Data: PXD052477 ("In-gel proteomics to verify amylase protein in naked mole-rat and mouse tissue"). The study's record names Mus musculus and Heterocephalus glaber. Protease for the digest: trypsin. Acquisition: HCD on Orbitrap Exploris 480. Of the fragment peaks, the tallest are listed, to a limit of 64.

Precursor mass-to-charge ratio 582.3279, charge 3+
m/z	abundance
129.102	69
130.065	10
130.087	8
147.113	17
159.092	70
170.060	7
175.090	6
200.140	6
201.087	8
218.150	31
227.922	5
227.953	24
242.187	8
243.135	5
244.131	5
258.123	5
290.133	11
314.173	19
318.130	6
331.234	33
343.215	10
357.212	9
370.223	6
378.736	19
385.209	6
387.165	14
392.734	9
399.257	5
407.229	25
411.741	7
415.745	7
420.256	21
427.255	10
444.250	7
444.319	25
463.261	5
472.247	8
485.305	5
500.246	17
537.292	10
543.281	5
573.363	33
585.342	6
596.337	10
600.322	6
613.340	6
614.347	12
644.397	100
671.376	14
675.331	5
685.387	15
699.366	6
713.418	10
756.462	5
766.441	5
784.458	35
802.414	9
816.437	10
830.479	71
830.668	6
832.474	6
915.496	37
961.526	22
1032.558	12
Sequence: LKDKEVAMWAEILAK - 0.99
PTMs: none
Elemental formula: C80H133N19O22S
Calculated mass: 1743.9593 Da
Precursor error: +1.5 ppm
Intensity explained: 76%
Backbone bonds with an ion: 14 of 14
Neutral mass: 1743.962 Da
Stretches of unproven order: none
Fragment ions:
129.102 → y1-H2O+
130.087 → y1-NH3+
147.113 → y1+
159.092 → W immonium
200.140 → y2-H2O+
201.087 → internal AE
218.150 → y2+
242.187 → b2+
243.135 → internal EI
244.131 → internal KD
258.123 → internal WA
290.133 → internal MW-CO
314.173 → internal AEI
318.130 → internal MW
331.234 → y3+
357.212 → b3+
387.165 → internal WAE
392.734 → b7++
407.229 → y7-NH3++
415.745 → y7++
427.255 → internal AEIL
444.319 → y4+
485.305 → b4+
573.363 → y5+
596.337 → b5-H2O+
614.347 → b5+
644.397 → y6+
699.366 → b12-NH3++
713.418 → b6+
756.462 → a7+
766.441 → b7-H2O+
784.458 → b7+
816.437 → y14++
830.479 → y7+
915.496 → b8+
961.526 → y8+
1032.558 → y9+